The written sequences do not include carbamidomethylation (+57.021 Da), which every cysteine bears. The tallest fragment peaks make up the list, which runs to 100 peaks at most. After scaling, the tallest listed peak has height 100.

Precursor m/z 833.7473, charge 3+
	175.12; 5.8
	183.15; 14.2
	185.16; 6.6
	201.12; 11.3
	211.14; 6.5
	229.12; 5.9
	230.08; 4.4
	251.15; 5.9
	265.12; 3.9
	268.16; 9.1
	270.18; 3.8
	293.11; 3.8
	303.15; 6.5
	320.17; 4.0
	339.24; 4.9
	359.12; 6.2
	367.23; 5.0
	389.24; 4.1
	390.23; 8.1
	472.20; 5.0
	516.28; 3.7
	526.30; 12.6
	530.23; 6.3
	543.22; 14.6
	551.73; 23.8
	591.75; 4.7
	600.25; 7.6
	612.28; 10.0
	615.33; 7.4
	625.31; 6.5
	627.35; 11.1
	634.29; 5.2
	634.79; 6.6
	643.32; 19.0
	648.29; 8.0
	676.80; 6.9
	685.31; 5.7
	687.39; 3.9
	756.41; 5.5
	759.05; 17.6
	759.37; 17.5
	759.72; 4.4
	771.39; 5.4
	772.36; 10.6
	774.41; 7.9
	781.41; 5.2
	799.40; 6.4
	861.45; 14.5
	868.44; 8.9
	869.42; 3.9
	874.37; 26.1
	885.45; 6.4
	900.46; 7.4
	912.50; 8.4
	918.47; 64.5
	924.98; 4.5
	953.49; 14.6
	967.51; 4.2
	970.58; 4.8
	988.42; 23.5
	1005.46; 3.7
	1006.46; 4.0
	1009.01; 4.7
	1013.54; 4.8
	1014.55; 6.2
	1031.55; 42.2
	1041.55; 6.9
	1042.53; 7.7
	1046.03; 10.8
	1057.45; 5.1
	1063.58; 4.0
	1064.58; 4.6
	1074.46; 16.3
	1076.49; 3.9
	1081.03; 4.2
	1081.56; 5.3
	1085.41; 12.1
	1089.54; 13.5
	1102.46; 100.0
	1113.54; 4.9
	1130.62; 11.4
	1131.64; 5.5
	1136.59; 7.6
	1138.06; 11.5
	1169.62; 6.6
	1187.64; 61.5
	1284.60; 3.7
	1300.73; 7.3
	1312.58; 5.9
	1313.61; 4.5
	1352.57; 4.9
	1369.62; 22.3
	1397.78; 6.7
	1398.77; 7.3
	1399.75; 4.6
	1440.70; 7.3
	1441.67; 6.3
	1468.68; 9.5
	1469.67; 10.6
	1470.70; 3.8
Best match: YRYEFDNNPLGVIGSFTHVE[+14.0157]K - 80%; or YRYEFDNNPLGVIGSFTHVEK[+14.0157] - 5%
Same sequence; the site is what is uncertain.
Annotation under the best match: y3 at 389.24, y4 at 526.30, y5 at 627.35, y6 at 774.41, y7 at 861.45, y8 at 918.47, y9 at 1031.55, y9(2+) at 516.28, y10 at 1130.62, y11 at 1187.64, y12 at 1300.73, y13 at 1397.78, y14(2+) at 756.41, y18(2+) at 1009.01, b2 at 320.17, b4 at 612.28, b6 at 874.37, b7 at 988.42, b8 at 1102.46, b8(2+) at 551.73, b9(2+) at 600.25, b10 at 1312.58, b11 at 1369.62, b11(2+) at 685.31, b12 at 1468.68, y8-H2O at 900.46, y9-H2O at 1013.54, y11-H2O at 1169.62, b2-NH3 at 303.15, b8-NH3(2+) at 543.22, b9-NH3(2+) at 591.75, b10-NH3(2+) at 648.29, b11-NH3 at 1352.57, b11-NH3(2+) at 676.80, a8 at 1074.46, a10 at 1284.60, a12 at 1440.70, PL-CO internal at 183.15, PL internal at 211.14, DN internal at 230.08, YE-CO internal at 265.12, PLG internal at 268.16, LGV internal at 270.18, YE internal at 293.11, PLGV internal at 367.23, y13 isotope at 1398.77, b12 isotope at 1469.67

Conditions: Protease for the digest: trypsin. MS/MS on Q Exactive HF, fragmentation by HCD.